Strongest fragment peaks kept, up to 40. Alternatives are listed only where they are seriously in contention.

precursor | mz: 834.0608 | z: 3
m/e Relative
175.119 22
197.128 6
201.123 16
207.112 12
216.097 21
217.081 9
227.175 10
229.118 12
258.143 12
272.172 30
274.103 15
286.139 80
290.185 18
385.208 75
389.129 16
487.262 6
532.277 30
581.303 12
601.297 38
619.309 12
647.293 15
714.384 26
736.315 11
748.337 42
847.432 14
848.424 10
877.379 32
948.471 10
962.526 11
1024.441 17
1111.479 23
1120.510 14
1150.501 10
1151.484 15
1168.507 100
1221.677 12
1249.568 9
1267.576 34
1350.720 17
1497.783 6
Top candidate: (cam)-IDVFSIDTGDIVGSFETC(cam)NTPR [0.70]
Neutral mass: 2499.161 Da
Assignments: 175.119 [y1+], 272.172 [y2+], 487.262 [y4+], 647.293 [y5+], 748.337 [y6+], 877.379 [y7+], 1024.441 [y8+], 1111.479 [y9+], 1168.507 [y10+], 1267.576 [y11+], 286.139 [b2+], 385.208 [b3+], 532.277 [b4+], 619.309 [b5+], 948.471 [b8+], 1120.510 [b10+], 1150.501 [y10-H2O+], 1151.484 [y10-NH3+], 1249.568 [y11-H2O+], 601.297 [b5-H2O+], 714.384 [b6-H2O+], 258.143 [a2+], 201.123 [internal-SI], 216.097 [internal-NT], 217.081 [internal-DT], 229.118 [internal-ID], 274.103 [internal-DTG], 389.129 [internal-DTGD]

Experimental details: Sample origin: Phaeodactylum tricornutum. Experimental condition: material: cells. Proteins were cut into peptides with trypsin. These spectra were measured on Q Exactive Plus.